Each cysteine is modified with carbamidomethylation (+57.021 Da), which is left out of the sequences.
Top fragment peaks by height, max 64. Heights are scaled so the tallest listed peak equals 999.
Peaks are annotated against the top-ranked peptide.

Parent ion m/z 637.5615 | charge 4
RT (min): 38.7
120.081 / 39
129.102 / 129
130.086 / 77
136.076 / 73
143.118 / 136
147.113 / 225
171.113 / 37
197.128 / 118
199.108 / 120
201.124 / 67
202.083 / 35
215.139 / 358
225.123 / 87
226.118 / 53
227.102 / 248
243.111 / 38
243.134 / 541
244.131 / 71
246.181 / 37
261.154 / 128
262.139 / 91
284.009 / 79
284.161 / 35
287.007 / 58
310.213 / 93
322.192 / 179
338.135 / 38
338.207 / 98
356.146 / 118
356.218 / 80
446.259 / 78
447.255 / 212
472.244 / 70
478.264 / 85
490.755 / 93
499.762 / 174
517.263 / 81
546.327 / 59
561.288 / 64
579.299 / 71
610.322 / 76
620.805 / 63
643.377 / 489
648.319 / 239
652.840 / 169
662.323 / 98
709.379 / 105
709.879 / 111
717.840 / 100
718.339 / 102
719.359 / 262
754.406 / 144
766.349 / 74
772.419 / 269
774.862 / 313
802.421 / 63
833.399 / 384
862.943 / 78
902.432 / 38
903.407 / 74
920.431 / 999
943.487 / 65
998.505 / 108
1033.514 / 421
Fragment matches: 147.11: y1 +K | 262.14: y2 +D | 446.26: y4 +AL | 561.29: y5 +D | 648.32: y6 +S | 719.36: y7 +A | 833.40: y8 +N | 920.43: y9 +S | 1033.51: y10 +I | 517.26: y10 2+ | 129.10: y1-H2O | 130.09: y1-NH3 | 244.13: y2-H2O | 903.41: y9-NH3 | 338.21: internal ELI-H2O | 356.22: internal ELI | 120.08: Imm-F | 136.08: Imm-Y
ID: FYSNEEIFLQELISNASDALDK at M+1 (fair); or FYSN[+0.9840]EEIFLQELISNASDALDK (speculative); or FYSNEEIFLQ[+0.9840]ELISNASDALDK (speculative)
Protein: Putative heat shock protein HSP 90-beta-3 (HSP90AB3P, Q58FF7) | Protein positions: 32-53 | Species: Homo sapiens

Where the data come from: organism=Homo sapiens. Frag. method: HCD.